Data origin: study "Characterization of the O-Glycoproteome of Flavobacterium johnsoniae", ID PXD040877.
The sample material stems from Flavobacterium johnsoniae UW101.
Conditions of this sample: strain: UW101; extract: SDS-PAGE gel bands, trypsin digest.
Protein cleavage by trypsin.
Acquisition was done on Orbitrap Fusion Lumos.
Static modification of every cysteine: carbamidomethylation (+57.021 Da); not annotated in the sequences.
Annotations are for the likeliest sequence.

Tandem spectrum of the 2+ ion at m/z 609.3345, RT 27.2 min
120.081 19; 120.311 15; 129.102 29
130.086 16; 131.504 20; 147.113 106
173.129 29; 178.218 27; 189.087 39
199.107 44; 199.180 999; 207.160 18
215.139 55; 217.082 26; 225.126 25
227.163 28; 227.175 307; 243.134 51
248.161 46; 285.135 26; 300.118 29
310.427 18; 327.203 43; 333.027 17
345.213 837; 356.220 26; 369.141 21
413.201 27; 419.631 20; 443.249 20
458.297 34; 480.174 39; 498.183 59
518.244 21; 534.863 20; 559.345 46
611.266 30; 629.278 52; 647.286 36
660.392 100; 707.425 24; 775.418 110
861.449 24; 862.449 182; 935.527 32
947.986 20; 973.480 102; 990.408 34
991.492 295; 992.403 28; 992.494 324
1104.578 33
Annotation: 147.113 [y1 +K] | 248.161 [y2 +T] | 345.213 [y3 +P] | 458.297 [y4 +I] | 559.345 [y5 +T] | 660.392 [y6 +T] | 775.418 [y7 +N[Deamidated]] | 862.449 [y8 +S] | 991.492 [y9 +E] | 1104.578 [y10 +I] | 227.175 [b2 +LI] | 356.220 [b3 +E] | 443.249 [b4 +S] | 129.102 [y1-H2O] | 130.086 [y1-NH3] | 327.203 [y3-H2O] | 973.480 [y9-H2O] | 199.180 [a2] | 189.087 [internal ES-CO] | 199.107 [internal PT] | 215.139 [internal TI] | 217.082 [internal ES] | 243.134 [internal IE] | 992.494 [y9 M+1]
Proposed sequence: LIESN[Deamidated]TTIPTK [firm, 99%]
Modified residues: deamidation on N5 | Formula: C53H92N12O20 | Theoretical neutral mass: 1216.6551 Da | Explained intensity: 84% | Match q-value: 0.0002 | Organism: Flavobacterium johnsoniae